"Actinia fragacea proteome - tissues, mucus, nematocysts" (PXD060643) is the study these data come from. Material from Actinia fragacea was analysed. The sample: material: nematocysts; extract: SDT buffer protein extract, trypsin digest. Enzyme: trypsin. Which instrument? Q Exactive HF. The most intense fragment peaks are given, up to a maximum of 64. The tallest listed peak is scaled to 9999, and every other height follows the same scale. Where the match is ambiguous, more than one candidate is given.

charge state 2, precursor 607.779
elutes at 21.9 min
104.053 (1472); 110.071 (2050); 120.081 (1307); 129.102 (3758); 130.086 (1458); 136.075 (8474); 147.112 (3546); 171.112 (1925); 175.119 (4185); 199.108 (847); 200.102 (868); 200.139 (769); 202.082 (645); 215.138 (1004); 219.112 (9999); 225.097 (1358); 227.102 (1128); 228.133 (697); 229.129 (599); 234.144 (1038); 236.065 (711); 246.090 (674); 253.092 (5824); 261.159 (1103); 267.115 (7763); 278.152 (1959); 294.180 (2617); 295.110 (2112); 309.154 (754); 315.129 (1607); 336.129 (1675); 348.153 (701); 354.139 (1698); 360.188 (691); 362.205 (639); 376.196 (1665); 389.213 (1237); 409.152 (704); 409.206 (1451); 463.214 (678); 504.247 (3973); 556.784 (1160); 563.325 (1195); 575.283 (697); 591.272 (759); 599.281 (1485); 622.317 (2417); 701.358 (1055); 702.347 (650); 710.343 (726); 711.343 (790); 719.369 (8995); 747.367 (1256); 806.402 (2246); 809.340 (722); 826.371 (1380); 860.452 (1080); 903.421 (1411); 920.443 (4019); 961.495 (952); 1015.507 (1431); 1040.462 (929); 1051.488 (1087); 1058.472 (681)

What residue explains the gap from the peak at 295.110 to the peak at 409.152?
The step is 114.042; asparagine (N) has residue mass 114.043 and matches it.

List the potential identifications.
#1 YMNSPPNTYK (very high, 99%)

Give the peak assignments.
{"y1": 147.11, "y5": 622.32, "y6": 719.37, "y6++": 360.19, "y7": 806.40, "y8": 920.44, "y9": 1051.49, "b2": 295.11, "b3": 409.15, "y1-H2O": 129.10, "y1-NH3": 130.09, "y6-H2O": 701.36, "y6-NH3": 702.35, "y8-NH3": 903.42, "a2": 267.12, "int PPN": 309.15, "immonium M": 104.05, "immonium Y": 136.08}

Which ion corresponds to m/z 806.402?
mz=806.402; ion=y7; description=the last 7 residues (SPPNTYK), charge 1+

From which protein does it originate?
Mitochondrial uncoupling protein 3-like (LOC116300236, A0A6P8IEX6, Actinia tenebrosa), residues 245 to 254.

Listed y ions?
y1, y5, y6, y7, y8 and y9.

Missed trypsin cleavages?
None.